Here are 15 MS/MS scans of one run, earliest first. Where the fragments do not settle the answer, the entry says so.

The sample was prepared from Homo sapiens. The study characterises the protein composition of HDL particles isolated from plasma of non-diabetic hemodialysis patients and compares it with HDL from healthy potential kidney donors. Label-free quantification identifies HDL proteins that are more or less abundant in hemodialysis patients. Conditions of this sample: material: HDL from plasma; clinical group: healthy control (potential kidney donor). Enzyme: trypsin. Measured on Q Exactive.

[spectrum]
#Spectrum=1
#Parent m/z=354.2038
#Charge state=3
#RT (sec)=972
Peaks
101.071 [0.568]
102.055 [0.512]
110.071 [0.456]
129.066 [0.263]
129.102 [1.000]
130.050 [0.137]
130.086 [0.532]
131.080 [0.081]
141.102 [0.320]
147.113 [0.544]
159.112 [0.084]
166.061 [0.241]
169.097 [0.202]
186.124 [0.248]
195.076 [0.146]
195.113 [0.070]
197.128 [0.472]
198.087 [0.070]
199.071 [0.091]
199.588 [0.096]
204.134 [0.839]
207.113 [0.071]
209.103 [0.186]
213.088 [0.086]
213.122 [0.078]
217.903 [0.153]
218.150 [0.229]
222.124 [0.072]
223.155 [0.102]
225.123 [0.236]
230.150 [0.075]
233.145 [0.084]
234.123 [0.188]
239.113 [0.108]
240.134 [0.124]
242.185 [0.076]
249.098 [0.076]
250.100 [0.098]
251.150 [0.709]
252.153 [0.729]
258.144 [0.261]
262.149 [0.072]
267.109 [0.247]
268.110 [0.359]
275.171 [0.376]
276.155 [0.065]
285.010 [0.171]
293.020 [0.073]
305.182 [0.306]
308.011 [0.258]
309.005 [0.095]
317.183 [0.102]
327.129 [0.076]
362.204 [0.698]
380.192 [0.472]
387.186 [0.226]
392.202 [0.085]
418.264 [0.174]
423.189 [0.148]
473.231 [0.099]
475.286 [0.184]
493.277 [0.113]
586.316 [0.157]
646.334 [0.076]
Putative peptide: none found

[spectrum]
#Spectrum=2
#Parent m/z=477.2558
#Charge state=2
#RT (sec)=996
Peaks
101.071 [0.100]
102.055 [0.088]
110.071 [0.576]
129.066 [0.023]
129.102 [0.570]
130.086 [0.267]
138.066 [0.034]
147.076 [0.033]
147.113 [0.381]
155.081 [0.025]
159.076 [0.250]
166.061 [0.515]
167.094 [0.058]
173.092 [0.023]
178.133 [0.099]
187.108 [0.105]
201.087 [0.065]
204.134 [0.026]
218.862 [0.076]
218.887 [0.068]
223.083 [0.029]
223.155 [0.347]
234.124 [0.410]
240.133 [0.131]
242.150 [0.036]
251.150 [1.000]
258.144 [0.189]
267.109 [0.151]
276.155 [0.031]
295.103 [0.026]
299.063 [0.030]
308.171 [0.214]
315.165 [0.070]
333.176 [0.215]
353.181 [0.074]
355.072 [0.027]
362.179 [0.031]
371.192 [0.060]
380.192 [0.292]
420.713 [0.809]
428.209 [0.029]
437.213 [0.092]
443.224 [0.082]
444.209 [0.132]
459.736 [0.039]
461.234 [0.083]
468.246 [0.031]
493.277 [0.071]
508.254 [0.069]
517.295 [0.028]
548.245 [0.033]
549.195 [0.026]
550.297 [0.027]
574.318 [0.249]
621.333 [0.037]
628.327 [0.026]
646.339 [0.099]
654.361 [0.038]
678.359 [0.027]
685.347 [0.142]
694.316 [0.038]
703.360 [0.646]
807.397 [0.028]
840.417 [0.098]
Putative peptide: LHELQE(cam)K - 75%
Assigned peaks:
| m/z | ion |
|---|---|
| 251.150 | b2 |
| 420.713 | y6 2+ |
| 703.360 | y5 |
| 110.071 | Imm-H |
| 129.102 | y1-H2O |
| 147.113 | y1 |
| 223.155 | a2 |
| 380.192 | b3 |
| 130.086 | y1-NH3 |
| 574.318 | y4 |
| 333.176 | y2 |
| 267.109 | internal-HE |
| 685.347 | y5-H2O |
| 444.209 | y3-NH3 |
| 101.071 | Imm-Q |
| 840.417 | y6 |
| 102.055 | Imm-E |
| 461.234 | y3 |
| 443.224 | y3-H2O |
| 353.181 | internal-ELQ-H2O |
| 493.277 | b4 |
| 315.165 | y2-H2O |
| 508.254 | internal-HELQ |
| 371.192 | internal-ELQ |
| 621.333 | b5 |
| 242.150 | internal-LQ |
| 362.179 | b3-H2O |
| 468.246 | parent-H2O 2+ |
| 807.397 | b6 |

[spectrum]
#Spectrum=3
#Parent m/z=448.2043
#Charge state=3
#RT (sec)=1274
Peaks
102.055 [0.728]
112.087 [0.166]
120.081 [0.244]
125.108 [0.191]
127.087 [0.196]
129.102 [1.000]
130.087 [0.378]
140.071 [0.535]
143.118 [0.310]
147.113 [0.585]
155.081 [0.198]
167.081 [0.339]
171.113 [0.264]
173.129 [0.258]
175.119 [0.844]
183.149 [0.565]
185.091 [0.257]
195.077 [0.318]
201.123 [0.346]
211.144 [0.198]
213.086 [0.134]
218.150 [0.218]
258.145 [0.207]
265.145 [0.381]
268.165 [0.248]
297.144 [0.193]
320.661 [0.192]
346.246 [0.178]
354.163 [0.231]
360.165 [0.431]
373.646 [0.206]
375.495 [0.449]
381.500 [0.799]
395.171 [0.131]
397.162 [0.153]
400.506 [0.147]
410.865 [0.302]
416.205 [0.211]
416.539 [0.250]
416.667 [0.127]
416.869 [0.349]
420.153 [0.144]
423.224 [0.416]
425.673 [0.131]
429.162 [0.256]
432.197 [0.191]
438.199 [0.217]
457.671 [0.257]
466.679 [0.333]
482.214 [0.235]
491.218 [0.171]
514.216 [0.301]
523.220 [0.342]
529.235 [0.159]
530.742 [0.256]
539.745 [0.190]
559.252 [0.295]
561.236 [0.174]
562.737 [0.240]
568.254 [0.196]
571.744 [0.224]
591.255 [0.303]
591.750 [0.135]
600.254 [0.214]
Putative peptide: LSPLGEEM(ox)RDR + an aluminium ion in place of three protons (+23.958 Da) (site open) - 90%
Assigned peaks:
| m/z | ion |
|---|---|
| 175.119 | y1 |
| 381.500 | y9 3+ |
| 102.055 | Imm-E |
| 265.145 | y4-CH4SO 2+ |
| 201.123 | b2 |
| 523.220 | y8 2+ |
| 466.679 | y7 2+ |
| 514.216 | y8-H2O 2+ |
| 173.129 | a2 |
| 457.671 | y7-H2O 2+ |
| 429.162 | y6-H2O 2+ |
| 268.165 | internal-PLG |
| 562.737 | y9-H2O 2+ |
| 571.744 | y9 2+ |
| 373.646 | y5 2+ |
| 297.144 | y4 2+ |
| 539.745 | y9-CH4SO 2+ |
| 491.218 | y8-CH4SO 2+ |
| 112.087 | Imm-R-NH3 |

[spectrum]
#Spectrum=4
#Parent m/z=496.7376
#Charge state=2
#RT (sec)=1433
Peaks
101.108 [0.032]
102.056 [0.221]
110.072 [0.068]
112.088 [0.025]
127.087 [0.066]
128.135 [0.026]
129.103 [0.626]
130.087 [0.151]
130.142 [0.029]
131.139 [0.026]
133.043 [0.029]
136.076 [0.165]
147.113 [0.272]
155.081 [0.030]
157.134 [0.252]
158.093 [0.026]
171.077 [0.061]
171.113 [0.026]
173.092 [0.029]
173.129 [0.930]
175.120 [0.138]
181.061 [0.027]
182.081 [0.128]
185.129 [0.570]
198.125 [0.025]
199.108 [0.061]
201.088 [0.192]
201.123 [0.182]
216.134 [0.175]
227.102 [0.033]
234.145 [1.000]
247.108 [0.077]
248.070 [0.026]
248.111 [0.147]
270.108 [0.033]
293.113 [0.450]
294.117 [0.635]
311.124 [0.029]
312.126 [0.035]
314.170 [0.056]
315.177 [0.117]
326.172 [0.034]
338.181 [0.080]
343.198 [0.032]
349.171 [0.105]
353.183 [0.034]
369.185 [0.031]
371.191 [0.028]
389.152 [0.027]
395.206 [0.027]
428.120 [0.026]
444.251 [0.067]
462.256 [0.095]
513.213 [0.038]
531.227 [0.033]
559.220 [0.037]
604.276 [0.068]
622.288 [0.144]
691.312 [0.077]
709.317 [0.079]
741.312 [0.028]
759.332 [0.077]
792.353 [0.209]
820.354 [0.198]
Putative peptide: SLT(-h2o)SC(cam)LDSK - 85%
Assigned peaks:
| m/z | ion |
|---|---|
| 234.145 | y2 |
| 173.129 | a2 |
| 129.103 | y1-H2O |
| 147.113 | y1 |
| 792.353 | y7 |
| 201.123 | b2 |
| 216.134 | y2-H2O |
| 130.087 | y1-NH3 |
| 622.288 | y5 |
| 349.171 | y3 |
| 462.256 | y4 |
| 709.317 | y6 |
| 759.332 | b7 |
| 691.312 | y6-H2O |
| 604.276 | y5-H2O |
| 444.251 | y4-H2O |
| 171.077 | internal-T(-h2o)S |
| 513.213 | b5-H2O |
| 353.183 | b4-H2O |
| 531.227 | b5 |
| 101.108 | Imm-K |
| 343.198 | a4 |
| 133.043 | Imm-C(cam) |
| 371.191 | b4 |
| 389.152 | internal-C(cam)LD |
| 248.070 | internal-SC(cam) |

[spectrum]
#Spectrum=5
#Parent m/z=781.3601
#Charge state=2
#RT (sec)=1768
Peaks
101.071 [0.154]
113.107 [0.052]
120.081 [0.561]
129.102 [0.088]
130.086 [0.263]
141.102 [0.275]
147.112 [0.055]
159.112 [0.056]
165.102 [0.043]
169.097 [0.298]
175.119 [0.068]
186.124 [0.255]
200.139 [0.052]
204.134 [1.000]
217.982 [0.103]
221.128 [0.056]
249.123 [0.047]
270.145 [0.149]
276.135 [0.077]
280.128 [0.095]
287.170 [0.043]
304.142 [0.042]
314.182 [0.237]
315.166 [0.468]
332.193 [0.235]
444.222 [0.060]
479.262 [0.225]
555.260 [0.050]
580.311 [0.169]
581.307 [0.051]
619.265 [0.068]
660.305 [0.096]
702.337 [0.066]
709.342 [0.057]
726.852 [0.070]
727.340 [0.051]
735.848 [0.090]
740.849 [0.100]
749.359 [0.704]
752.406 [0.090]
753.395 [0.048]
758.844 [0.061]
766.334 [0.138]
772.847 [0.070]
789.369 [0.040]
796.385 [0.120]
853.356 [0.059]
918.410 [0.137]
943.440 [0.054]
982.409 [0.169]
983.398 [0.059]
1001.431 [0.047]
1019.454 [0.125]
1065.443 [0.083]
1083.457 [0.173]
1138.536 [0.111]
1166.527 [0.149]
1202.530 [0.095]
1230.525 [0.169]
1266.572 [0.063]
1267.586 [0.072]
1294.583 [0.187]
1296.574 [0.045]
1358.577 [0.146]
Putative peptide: unknown

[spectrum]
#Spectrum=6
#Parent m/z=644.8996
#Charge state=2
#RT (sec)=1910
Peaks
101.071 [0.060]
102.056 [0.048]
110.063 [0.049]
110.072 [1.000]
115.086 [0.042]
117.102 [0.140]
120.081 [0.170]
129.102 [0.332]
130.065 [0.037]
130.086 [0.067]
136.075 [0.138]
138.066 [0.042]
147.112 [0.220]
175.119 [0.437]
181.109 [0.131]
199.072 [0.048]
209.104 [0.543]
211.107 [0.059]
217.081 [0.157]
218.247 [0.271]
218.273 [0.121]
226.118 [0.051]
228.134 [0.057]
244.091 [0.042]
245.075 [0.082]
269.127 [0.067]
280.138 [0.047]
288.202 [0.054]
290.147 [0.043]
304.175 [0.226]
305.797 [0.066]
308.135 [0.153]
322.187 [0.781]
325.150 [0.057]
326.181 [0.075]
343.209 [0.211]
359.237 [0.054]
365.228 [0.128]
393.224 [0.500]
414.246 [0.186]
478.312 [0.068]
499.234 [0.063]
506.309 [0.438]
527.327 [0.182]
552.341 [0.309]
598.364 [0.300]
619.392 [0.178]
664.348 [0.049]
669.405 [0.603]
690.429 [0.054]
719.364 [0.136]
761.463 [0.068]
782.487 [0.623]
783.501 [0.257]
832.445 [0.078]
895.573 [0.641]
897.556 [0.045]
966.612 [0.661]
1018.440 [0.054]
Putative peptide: LAHALLAALAPAR picked at isotope +1 - 99%
Assigned peaks:
| m/z | ion |
|---|---|
| 110.072 | Imm-H |
| 322.187 | b3 |
| 966.612 | y10 |
| 895.573 | y9 |
| 782.487 | y8 |
| 669.405 | y7 |
| 209.104 | internal-AH |
| 393.224 | b4 |
| 506.309 | b5 |
| 175.119 | y1 |
| 552.341 | y11 2+ |
| 598.364 | y6 |
| 304.175 | b3-H2O |
| 343.209 | y3 |
| 414.246 | y4 |
| 527.327 | y5 |
| 619.392 | b6 |
| 181.109 | internal-AH-CO |
| 365.228 | a4 |
| 326.181 | y3-NH3 |
| 478.312 | a5 |
| 761.463 | b8 |
| 690.429 | b7 |
| 280.138 | internal-AHA |

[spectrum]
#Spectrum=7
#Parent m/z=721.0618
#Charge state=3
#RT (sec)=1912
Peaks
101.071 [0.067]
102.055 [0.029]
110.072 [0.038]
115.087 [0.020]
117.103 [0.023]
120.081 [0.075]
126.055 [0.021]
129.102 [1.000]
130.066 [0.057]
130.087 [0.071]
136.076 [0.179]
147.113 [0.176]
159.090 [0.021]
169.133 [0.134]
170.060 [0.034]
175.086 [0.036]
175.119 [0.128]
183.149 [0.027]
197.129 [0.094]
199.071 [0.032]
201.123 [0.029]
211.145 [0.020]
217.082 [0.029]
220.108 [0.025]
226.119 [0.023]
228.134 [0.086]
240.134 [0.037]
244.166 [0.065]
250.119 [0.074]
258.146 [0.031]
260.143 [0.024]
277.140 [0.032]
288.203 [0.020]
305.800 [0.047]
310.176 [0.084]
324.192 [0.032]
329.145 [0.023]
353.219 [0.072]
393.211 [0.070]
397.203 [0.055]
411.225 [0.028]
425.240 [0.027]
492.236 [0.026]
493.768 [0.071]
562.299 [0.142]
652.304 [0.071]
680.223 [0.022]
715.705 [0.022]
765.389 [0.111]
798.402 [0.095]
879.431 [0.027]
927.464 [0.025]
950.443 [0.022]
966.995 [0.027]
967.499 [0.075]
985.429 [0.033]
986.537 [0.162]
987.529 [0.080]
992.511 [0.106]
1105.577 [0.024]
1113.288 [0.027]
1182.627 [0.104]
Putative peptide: KVAQELEEKLNILNNNYK picked at isotope +1 - 90%
Assigned peaks:
| m/z | ion |
|---|---|
| 129.102 | y1-H2O |
| 136.076 | Imm-Y |
| 147.113 | y1 |
| 765.389 | y6 |
| 992.511 | y8 |
| 310.176 | y2 |
| 967.499 | y16 2+ iso1 |
| 130.087 | y1-NH3 |
| 652.304 | y5 |
| 101.071 | Imm-Q |
| 102.055 | Imm-E |
| 966.995 | y16 2+ |
| 927.464 | b8 |
| 211.145 | b2-NH3 |

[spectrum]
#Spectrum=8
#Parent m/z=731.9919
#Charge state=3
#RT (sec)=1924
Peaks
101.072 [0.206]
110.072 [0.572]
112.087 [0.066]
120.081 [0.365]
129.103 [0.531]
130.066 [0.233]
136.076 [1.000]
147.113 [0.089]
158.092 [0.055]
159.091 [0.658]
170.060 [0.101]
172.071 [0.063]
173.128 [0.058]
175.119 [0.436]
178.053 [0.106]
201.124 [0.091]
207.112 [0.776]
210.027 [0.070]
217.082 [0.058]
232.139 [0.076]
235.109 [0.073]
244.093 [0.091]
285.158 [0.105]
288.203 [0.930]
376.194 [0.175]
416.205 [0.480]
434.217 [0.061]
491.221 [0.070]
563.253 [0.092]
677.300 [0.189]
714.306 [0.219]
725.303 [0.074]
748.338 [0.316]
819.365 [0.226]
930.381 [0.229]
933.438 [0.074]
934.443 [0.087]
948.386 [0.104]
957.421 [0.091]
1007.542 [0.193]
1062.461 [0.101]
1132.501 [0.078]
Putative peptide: FFGHGAEDSLADQAANEW(ox)GR - 40%
Assigned peaks:
| m/z | ion |
|---|---|
| 159.091 | Imm-W |
| 110.072 | Imm-H |
| 416.205 | y3-H2O |
| 175.119 | y1 |
| 120.081 | Imm-F |
| 748.338 | y6 |
| 930.381 | b9-H2O |
| 819.365 | y7 |
| 101.072 | Imm-Q |
| 677.300 | y5 |
| 948.386 | b9 |
| 1062.461 | y9 |
| 563.253 | y4 |
| 1132.501 | b11 |
| 232.139 | y2 |
| 112.087 | Imm-R-NH3 |
| 434.217 | y3 |
| 158.092 | y1-NH3 |

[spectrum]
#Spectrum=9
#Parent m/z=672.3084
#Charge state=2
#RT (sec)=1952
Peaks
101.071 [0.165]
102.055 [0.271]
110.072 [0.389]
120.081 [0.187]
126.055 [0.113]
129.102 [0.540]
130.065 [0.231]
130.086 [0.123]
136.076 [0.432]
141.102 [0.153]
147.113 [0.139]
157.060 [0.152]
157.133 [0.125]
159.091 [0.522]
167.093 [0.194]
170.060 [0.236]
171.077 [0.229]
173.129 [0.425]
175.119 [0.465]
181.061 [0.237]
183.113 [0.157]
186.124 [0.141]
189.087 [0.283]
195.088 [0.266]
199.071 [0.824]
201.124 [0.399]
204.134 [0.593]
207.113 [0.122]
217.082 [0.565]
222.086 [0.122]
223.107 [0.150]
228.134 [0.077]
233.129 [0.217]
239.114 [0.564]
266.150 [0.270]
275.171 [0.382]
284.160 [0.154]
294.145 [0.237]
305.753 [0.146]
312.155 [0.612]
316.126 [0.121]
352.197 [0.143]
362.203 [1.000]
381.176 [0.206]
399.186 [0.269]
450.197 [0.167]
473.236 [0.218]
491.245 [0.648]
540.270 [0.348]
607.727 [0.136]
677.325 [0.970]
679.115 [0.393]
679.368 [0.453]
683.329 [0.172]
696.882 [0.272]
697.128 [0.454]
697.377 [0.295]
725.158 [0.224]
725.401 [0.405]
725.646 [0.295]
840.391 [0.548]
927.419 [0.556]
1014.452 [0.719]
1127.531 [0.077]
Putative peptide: unassigned

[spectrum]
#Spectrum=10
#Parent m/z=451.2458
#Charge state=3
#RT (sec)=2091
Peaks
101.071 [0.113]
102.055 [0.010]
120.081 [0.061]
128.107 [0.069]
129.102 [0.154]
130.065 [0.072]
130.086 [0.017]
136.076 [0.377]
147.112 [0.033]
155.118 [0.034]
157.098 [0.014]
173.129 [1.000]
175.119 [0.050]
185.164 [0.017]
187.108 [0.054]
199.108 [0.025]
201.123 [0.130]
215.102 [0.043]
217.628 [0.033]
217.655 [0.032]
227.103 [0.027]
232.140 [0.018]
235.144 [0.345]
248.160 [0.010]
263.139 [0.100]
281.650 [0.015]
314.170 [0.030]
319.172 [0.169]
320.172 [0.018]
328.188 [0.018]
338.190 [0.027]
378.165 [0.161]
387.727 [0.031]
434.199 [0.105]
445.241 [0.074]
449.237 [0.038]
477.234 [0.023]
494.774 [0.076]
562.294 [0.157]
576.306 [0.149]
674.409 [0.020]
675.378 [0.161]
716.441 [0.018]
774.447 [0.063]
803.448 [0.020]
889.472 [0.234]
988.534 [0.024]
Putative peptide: TVYVDVLKDSGR - 99%
Assigned peaks:
| m/z | ion |
|---|---|
| 173.129 | a2 |
| 136.076 | Imm-Y |
| 235.144 | internal-VY-CO |
| 889.472 | y8 |
| 319.172 | y3 |
| 378.165 | internal-YVD |
| 675.378 | y6 |
| 562.294 | y5 |
| 576.306 | y10 2+ |
| 201.123 | b2 |
| 434.199 | y4 |
| 263.139 | internal-VY |
| 494.774 | y9 2+ |
| 445.241 | y8 2+ |
| 774.447 | y7 |
| 187.108 | internal-VD-CO |
| 175.119 | y1 |
| 215.102 | internal-VD |
| 387.727 | y7 2+ |
| 314.170 | internal-VDV |
| 338.190 | y6 2+ |
| 988.534 | y9 |
| 477.234 | internal-VYVD |
| 328.188 | internal-DVL |
| 232.140 | y2 |
| 281.650 | y5 2+ |

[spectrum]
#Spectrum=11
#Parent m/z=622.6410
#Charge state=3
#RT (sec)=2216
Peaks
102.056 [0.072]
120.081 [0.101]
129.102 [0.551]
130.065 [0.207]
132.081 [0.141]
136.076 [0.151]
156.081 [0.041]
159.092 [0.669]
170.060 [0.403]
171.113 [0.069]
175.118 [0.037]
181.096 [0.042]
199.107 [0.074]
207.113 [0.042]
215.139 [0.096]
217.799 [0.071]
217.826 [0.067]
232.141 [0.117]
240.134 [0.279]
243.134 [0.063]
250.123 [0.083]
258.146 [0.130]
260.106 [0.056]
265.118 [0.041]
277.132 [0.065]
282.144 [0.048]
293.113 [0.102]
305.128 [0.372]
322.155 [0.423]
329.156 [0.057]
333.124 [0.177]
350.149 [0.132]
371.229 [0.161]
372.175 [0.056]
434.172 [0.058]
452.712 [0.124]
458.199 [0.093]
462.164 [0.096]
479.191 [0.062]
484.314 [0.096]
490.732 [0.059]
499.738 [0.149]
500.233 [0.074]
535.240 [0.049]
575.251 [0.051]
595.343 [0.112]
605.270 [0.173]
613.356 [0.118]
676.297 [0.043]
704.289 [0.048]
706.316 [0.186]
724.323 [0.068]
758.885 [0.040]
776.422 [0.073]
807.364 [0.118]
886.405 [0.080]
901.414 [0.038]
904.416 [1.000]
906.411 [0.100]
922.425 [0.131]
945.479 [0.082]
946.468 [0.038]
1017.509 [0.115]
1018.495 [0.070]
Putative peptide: no peptide assigned

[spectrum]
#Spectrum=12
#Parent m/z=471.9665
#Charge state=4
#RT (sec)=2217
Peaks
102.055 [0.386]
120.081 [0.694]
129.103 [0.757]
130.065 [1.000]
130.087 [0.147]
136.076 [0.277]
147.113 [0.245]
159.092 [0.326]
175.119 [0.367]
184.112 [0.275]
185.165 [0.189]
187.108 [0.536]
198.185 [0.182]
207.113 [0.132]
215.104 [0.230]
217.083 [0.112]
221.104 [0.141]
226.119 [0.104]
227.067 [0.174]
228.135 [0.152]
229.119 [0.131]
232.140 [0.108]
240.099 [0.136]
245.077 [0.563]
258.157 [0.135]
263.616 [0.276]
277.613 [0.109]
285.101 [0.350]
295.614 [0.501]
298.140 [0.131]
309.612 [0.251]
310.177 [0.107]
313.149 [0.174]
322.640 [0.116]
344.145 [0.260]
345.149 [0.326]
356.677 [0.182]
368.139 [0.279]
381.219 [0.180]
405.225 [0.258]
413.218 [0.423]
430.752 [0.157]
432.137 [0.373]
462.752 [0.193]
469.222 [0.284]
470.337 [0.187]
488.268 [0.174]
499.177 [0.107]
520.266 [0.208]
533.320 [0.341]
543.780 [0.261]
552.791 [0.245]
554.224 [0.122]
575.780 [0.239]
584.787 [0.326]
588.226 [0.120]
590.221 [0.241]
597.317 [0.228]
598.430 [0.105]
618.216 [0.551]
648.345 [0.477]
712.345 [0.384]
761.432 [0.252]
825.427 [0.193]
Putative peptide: MHM(diox)WVEDVLDKFM(ox)R - 40%; alternatively M(diox)HMWVEDVLDKFM(ox)R - 40%; alternatively MHMW(diox)VEDVLDKFM(ox)R - 5%
Too few site-determining ions to place the modification firmly.
Assigned peaks, assuming the first:
| m/z | ion |
|---|---|
| 120.081 | Imm-F |
| 618.216 | b4 |
| 648.345 | y5-CH4SO |
| 413.218 | y6 2+ |
| 102.055 | Imm-E |
| 712.345 | y5 |
| 432.137 | b3 |
| 175.119 | y1 |
| 533.320 | y4-CH4SO |
| 159.092 | Imm-W |
| 584.787 | y9 2+ |
| 469.222 | y3 |
| 344.145 | internal-VED |
| 405.225 | y3-CH4SO |
| 761.432 | y6-CH4SO |
| 309.612 | b4 2+ |
| 552.791 | y9-CH4SO 2+ |
| 590.221 | a4 |
| 575.780 | y9-H2O 2+ |
| 597.317 | y4 |
| 520.266 | y8 2+ |
| 825.427 | y6 |
| 462.752 | y7 2+ |
| 356.677 | y5 2+ |
| 381.219 | y6-CH4SO 2+ |
| 488.268 | y8-CH4SO 2+ |
| 430.752 | y7-CH4SO 2+ |
| 258.157 | y2-CH4SO |

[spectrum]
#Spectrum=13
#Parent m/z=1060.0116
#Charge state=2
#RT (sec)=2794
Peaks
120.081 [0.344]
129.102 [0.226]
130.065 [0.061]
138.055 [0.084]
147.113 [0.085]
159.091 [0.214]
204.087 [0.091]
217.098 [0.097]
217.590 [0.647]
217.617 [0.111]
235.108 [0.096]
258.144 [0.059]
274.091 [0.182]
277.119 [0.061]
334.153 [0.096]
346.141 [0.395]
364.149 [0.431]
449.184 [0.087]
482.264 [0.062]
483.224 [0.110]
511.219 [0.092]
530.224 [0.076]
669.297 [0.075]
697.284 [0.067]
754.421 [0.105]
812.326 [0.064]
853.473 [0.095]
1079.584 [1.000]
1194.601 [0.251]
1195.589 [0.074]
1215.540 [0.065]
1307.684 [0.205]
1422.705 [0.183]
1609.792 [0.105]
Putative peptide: FSEFWDLDPEVRPT(-h2o)SAVAA - 55%; alternatively FSEFWDLDPEVRPTS(-h2o)AVAA - 25%
Too few site-determining ions to place the modification firmly.
Assigned peaks, assuming the first:
| m/z | ion |
|---|---|
| 1079.584 | y11 |
| 364.149 | b3 |
| 346.141 | b3-H2O |
| 120.081 | Imm-F |
| 1194.601 | y12 |
| 159.091 | Imm-W |
| 1307.684 | y13 |
| 1422.705 | y14 |
| 483.224 | a4 |
| 754.421 | y8 |
| 217.098 | b2-H2O |
| 235.108 | b2 |
| 334.153 | internal-FW |
| 853.473 | y9 |
| 511.219 | b4 |
| 449.184 | internal-FWD |
| 530.224 | internal-WDLD |
| 812.326 | b6 |
| 277.119 | internal-EF |
| 258.144 | internal-SAV |

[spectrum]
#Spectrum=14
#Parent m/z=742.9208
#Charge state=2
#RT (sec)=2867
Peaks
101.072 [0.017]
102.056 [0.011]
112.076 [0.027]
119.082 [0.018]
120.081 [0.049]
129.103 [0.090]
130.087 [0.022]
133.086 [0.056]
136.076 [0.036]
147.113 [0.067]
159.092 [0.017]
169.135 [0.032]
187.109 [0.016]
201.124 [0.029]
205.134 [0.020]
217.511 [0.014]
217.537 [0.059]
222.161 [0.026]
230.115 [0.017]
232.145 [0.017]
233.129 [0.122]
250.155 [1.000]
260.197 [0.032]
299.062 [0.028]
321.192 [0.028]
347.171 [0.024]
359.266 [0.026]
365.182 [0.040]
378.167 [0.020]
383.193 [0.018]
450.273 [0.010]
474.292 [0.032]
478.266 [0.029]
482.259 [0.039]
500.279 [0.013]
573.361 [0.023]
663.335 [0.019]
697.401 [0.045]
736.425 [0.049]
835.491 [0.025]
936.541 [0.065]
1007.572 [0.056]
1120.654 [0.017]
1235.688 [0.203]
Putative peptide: none found

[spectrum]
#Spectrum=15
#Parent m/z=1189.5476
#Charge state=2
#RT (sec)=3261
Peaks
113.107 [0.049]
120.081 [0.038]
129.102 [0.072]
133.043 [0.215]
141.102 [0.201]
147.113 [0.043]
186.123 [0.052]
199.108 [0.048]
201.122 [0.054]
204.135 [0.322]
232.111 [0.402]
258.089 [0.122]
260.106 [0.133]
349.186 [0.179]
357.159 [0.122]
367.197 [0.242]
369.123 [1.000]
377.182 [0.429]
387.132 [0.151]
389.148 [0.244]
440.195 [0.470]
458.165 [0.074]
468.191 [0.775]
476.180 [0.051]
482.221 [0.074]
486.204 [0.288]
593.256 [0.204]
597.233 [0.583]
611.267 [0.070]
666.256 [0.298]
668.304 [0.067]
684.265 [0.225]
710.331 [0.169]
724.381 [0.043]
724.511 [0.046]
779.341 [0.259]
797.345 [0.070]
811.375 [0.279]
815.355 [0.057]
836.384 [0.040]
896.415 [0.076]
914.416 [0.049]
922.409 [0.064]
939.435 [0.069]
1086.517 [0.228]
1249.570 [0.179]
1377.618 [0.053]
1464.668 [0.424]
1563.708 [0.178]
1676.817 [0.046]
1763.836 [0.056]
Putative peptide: EPC(cam)VESLVSQYFQTVT(fo)DYGK - 90%
Assigned peaks:
| m/z | ion |
|---|---|
| 369.123 | b3-H2O |
| 468.191 | b4-H2O |
| 597.233 | b5-H2O |
| 377.182 | internal-FQT |
| 1464.668 | y12 |
| 232.111 | internal-C(cam)V-CO |
| 204.135 | y2 |
| 486.204 | b4 |
| 811.375 | y7 |
| 389.148 | internal-C(cam)VE |
| 367.197 | y3 |
| 1086.517 | y9 |
| 684.265 | b6-H2O |
| 133.043 | Imm-C(cam) |
| 593.256 | y5-H2O |
| 349.186 | y3-H2O |
| 1249.570 | y10 |
| 1563.708 | y13 |
| 710.331 | y6 |
| 387.132 | b3 |
| 260.106 | internal-C(cam)V |
| 357.159 | internal-PC(cam)V |
| 258.089 | internal-PC(cam) |
| 896.415 | b8-H2O |
| 482.221 | y4 |
| 129.102 | y1-H2O |
| 797.345 | b7-H2O |
| 611.267 | y5 |
| 939.435 | y8 |
| 922.409 | y8-NH3 |
| 815.355 | b7 |
| 1763.836 | y15 |
| 201.122 | internal-SL |
| 1377.618 | y11 |
| 186.123 | y2-H2O |
| 476.180 | internal-C(cam)VES |
| 914.416 | b8 |
| 199.108 | a2 |
| 1676.817 | y14 |
| 147.113 | y1 |
| 120.081 | Imm-F |